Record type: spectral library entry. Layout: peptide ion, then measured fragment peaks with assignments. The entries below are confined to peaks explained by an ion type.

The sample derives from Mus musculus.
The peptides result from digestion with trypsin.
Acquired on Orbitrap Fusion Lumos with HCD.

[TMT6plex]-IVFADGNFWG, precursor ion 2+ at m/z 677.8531
120.081 26 imm F
159.092 100 imm W
172.072 4 int GN
173.055 2 int DG
187.071 3 int AD
230.170 36 intact tag
247.144 2 int VF
262.118 18 y2
287.098 3 int DGN
306.160 6 int FW-CO
315.259 28 a1
319.140 2 int GNF
334.140 4 int FAD
334.155 3 int FW
343.254 60 b1
414.327 9 a2
434.167 3 int DGNF
442.322 80 b2
561.395 10 a3
589.391 78 b3
632.434 6 a4
660.428 38 b4
775.454 69 b5
832.476 44 b6
918.523 33 a7
928.509 4 b7-H2O
946.518 85 b7
1065.591 15 a8
1093.585 7 b8
Chance of being right: 99%

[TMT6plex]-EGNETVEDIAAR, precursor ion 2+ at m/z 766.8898
158.092 9 y1-NH3
175.119 46 y1
230.170 100 intact tag
331.217 27 a1
359.213 16 b1
430.277 92 y4
530.277 19 b3
545.303 16 y5
631.323 15 a4
659.319 13 b4
760.366 40 b5
1103.505 77 b8
1174.572 27 y11
Chance of being right: 99%

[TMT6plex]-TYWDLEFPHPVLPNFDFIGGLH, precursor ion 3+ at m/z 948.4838
110.071 10 imm H
120.081 14 imm F
156.077 53 y1
159.092 3 imm W
169.133 15 int PV-CO
184.108 3 int PN-CO
197.128 16 int PV
207.124 18 int PH-CO
212.103 18 int PN
228.134 3 int IGG
230.170 16 intact tag
235.119 20 int PH
243.134 4 int LE
251.150 3 y2-H2O
262.118 4 int NF
263.103 3 int FD
269.161 6 y2
303.222 5 a1
310.212 4 int PVL
326.182 3 y3
331.218 14 b1
334.187 3 int HPV
359.171 5 int PNF
377.146 4 int NFD
383.203 14 y4
431.241 3 int PHPV
465.177 2 int YWD
466.286 3 a2
474.198 23 int PNFD
494.281 20 b2
496.288 6 y5
621.266 7 int PNFDF
652.366 8 a3
680.359 10 b3
709.849 8 b9 2+
734.351 3 int PNFDFI
758.380 3 y7
795.386 100 b4
807.911 4 b11 2+
864.452 4 b12 2+
880.475 4 a5
908.470 33 b5
1009.518 14 a6
1019.498 3 y9
1037.513 76 b6
1156.588 11 a7
1184.580 34 b7
Chance of being right: 99%

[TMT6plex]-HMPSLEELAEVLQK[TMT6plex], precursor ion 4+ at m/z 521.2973
185.128 4 int LA
201.087 8 int AE
201.123 4 int SL
230.170 24 intact tag
243.133 4 int LE
244.158 6 y2-NH3 2+
259.092 6 int EE
309.211 4 y3 2+
332.675 14 b4-H2O 2+
341.680 14 b4 2+
367.228 12 b1
372.176 6 int LEE
376.275 54 y1
389.217 8 b5-H2O 2+
398.223 7 b5 2+
462.744 35 b6 2+
486.324 9 y2-H2O
487.307 18 y2-NH3
498.269 27 b2
504.334 74 y2
527.265 100 b7 2+
556.260 6 int PSLEE
583.806 24 b8 2+
617.418 24 y3
619.324 5 b9 2+
664.342 4 b4-H2O
682.354 6 b4
716.487 5 y4
795.438 9 b5
924.480 10 b6
1053.522 28 b7
Chance of being right: 99%

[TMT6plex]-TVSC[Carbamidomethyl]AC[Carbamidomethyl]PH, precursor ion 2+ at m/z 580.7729
110.071 9 imm H
156.076 38 y1
230.170 100 intact tag
235.119 46 y2-H2O
253.129 35 y2
517.319 14 b3
649.354 21 a4
677.348 59 b4
748.385 41 b5
Chance of being right: 98%

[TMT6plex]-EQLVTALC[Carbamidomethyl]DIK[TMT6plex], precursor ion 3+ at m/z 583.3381
183.113 11 int VT-H2O
201.123 9 int VT
230.170 52 intact tag
276.064 14 int C[Carbamidomethyl]D
359.213 7 b1
376.275 100 y1
389.148 7 int LC[Carbamidomethyl]D
487.271 65 b2
489.359 66 y2
566.323 8 y8-NH3 2+
572.359 15 a3
586.375 5 y3-H2O
600.355 88 b3
604.387 50 y3
699.422 44 b4
764.416 55 y4
782.459 53 b5-H2O
800.471 39 b5
843.512 8 a6
853.497 22 b6-H2O
871.507 39 b6
877.497 11 y5
948.529 8 y6
984.590 5 b7
1049.585 7 y7
Chance of being right: 99%